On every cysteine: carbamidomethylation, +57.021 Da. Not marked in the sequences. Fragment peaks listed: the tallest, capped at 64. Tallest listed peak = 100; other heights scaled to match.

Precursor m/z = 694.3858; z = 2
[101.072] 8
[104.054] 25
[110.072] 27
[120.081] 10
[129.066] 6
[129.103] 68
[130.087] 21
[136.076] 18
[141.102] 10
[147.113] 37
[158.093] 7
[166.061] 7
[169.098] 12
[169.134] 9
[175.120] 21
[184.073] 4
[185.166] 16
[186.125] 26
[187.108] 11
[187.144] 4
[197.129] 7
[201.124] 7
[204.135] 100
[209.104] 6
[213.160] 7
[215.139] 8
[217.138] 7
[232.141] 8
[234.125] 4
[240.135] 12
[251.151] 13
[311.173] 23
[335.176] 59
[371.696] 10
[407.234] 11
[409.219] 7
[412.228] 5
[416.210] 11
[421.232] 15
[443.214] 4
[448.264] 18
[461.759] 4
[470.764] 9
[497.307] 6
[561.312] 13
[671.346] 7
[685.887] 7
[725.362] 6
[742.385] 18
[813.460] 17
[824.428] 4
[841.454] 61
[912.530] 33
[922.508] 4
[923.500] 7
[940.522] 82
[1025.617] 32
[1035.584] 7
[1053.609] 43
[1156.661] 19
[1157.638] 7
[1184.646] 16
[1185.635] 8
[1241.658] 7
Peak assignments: 101.07 [a1]; 104.05 [M immonium]; 129.10 [y1-H2O]; 130.09 [y1-NH3]; 147.11 [y1]; 185.17 [VL-CO internal]; 186.13 [y2-H2O]; 187.11 [y2-NH3]; 201.12 [SL internal]; 204.14 [y2]; 213.16 [VL internal]; 311.17 [b3-H2O]; 335.18 [y3]; 371.70 [b7^2]; 412.23 [b8-H2O^2]; 421.23 [b8^2]; 448.26 [y4]; 461.76 [b9-H2O^2]; 470.76 [b9^2]; 671.35 [b6]; 725.36 [b7-NH3]; 742.39 [b7]; 813.46 [a8]; 824.43 [b8-NH3]; 841.45 [b8]; 912.53 [a9]; 922.51 [b9-H2O]; 923.50 [b9-NH3]; 940.52 [b9]; 1025.62 [a10]; 1035.58 [b10-H2O]; 1053.61 [b10]; 1184.65 [b11]; 1241.66 [b12]
Match: QSLRGEAVVLMGK
Posterior probability: 0.99
Modified residues: none
Formula: C59H106N18O18S
Mass error: -6.0 ppm
Matched intensity: 74%
Cleavages seen: 7 of 12
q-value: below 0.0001
Protein's organism: Neurospora crassa
Measured neutral mass: 1386.757 Da

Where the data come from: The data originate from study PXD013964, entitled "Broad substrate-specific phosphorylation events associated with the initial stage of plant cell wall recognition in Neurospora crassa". In terms of species, the sample is from Neurospora crassa. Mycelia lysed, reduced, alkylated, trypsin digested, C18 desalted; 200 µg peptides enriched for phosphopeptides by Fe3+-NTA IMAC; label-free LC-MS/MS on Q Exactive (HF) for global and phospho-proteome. Digestion protease: trypsin.